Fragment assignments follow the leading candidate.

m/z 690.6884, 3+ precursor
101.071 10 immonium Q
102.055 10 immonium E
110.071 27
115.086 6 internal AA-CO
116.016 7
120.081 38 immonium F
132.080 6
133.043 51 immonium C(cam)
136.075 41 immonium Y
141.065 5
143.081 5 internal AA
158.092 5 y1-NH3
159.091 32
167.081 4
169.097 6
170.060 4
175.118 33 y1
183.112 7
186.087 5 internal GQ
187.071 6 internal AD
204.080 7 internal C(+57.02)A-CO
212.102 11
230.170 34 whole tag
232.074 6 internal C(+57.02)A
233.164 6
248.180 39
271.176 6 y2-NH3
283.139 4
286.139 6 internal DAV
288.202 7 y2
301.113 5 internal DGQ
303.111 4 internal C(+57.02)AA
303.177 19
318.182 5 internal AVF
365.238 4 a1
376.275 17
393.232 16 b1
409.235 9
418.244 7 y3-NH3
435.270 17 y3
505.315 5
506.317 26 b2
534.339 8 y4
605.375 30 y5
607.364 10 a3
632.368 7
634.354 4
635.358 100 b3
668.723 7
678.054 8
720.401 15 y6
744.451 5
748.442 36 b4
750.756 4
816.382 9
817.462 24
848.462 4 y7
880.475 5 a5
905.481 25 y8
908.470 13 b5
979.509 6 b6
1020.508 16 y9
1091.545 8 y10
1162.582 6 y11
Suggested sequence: (+229.16)-YLEIC(+57.02)AADGQDAVFLR 0.99
Calculated monoisotopic mass: 2069.0455 Da
Error: -1.0 ppm
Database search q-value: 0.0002
Protein's organism: Mus musculus
Precursor neutral mass: 2069.043 Da

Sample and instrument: The sample analysed here came from Mus musculus. Experimental condition: material: primary lung fibroblasts; tmt channels: control, hypoosmotic, hyperosmotic, low temperature, high temperature (duplicates) mixed in one run. Proteolysis: trypsin. For these measurements the instrument was Q Exactive and fragmentation was done by HCD.